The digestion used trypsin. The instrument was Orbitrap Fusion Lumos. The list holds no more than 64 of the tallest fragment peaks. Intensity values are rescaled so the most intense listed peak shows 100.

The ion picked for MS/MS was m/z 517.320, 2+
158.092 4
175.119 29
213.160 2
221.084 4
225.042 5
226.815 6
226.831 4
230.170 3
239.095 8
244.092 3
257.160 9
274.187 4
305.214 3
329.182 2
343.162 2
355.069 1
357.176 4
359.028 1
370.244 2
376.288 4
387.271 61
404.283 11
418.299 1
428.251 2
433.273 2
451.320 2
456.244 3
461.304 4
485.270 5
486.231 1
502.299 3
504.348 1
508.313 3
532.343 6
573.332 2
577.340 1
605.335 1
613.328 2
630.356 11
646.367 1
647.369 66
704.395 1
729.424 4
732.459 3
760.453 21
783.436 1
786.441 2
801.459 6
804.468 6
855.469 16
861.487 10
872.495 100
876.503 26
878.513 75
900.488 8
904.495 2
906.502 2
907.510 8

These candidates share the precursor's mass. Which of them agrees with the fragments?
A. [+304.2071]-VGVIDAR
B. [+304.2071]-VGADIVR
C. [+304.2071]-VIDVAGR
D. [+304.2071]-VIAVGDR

[+304.2071]-VGADIVR, option B.

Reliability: confident
Assigned peaks: [(158.09, "y(1)-NH3"), (175.12, "y(1)"), (213.16, "int IV"), (244.09, "int GAD"), (257.16, "y(2)-NH3"), (274.19, "y(2)"), (305.21, "cleaved tag"), (357.18, "int GADI"), (370.24, "y(3)-NH3"), (376.29, "a(1)"), (387.27, "y(3)"), (404.28, "b(1)"), (461.30, "b(2)"), (485.27, "y(4)-NH3"), (502.30, "y(4)"), (504.35, "a(3)"), (508.31, "p-H2O++"), (532.34, "b(3)"), (573.33, "y(5)"), (613.33, "y(6)-NH3"), (630.36, "y(6)"), (647.37, "b(4)"), (732.46, "a(5)"), (760.45, "b(5)")]